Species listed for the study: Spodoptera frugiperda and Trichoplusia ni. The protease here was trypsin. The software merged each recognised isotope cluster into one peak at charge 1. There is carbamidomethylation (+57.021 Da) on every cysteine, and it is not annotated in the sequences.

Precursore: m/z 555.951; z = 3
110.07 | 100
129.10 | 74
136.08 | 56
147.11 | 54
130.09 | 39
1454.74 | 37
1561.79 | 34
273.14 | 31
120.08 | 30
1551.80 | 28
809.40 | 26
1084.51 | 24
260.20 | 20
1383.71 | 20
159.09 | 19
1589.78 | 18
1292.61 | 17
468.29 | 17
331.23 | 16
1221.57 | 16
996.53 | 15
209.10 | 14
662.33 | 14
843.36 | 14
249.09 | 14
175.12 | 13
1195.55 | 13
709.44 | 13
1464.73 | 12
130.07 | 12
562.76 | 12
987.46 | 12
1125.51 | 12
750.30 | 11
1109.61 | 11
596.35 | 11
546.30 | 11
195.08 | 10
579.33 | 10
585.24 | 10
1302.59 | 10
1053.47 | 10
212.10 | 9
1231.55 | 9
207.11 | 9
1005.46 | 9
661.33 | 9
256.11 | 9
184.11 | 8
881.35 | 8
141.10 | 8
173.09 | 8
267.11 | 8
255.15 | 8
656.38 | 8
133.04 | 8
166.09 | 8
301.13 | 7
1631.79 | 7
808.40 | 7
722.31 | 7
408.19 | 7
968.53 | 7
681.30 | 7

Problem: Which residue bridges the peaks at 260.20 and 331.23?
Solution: Gap of 71.03 observed, consistent with residue mass 71.04 for alanine (A).

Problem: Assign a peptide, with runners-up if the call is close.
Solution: NPAEREEMLQHALK
Estimated probability: 0.99

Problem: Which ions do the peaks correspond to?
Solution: 110.07 [imm(H)]; 129.10 [y(1)-18]; 147.11 [y(1)]; 130.09 [y(1)-17]; 1454.74 [y(12)]; 1551.80 [y(13)]; 260.20 [y(2)]; 1383.71 [y(11)]; 468.29 [y(4)]; 331.23 [y(3)]; 709.44 [y(6)]; 596.35 [y(5)]; 195.08 [b(2)-17]; 579.33 [y(5)-17]; 1053.47 [b(9)-17]; 212.10 [b(2)]; 184.11 [a(2)]; 255.15 [a(3)]

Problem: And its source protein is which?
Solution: SFRICE_000112 (SFRICE_000112, A0A2H1VZ07, Spodoptera frugiperda), residues 858 to 871 (shared; other genes: 2).